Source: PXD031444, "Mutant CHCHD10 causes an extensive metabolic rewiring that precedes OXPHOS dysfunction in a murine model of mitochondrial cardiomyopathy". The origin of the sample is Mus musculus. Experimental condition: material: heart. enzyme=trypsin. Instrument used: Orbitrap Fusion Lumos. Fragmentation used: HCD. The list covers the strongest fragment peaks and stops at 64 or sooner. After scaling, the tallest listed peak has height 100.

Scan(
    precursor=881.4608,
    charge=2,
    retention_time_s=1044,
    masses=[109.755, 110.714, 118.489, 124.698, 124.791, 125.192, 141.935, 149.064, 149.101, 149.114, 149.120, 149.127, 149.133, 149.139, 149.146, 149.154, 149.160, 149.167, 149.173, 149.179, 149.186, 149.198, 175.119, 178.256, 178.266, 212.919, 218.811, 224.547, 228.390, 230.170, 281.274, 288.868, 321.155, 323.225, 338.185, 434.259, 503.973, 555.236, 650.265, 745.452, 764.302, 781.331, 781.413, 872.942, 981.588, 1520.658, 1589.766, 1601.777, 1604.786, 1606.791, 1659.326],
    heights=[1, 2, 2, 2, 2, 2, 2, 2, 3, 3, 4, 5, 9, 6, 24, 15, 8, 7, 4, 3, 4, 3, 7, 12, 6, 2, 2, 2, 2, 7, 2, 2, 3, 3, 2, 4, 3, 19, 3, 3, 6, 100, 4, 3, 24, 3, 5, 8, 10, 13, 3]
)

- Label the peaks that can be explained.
  175.119  y_1 +R
338.185  y_2 +Y
555.236  y_4 +GC[+57.0215]
781.331  y_6 +PE
434.259  b_1 +[+304.2071]-E
981.588  b_3 +K[+304.2071]D
321.155  y_2-NH3
764.302  y_6-NH3
872.942  precursor-NH3(2+)

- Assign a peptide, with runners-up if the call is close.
  [+304.2071]-EK[+304.2071]DPEGC[+57.0215]YR 0.98

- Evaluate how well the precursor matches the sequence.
  The error is +3.3 ppm relative to the theoretical m/z of 881.4579.

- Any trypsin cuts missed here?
  1, located after K2.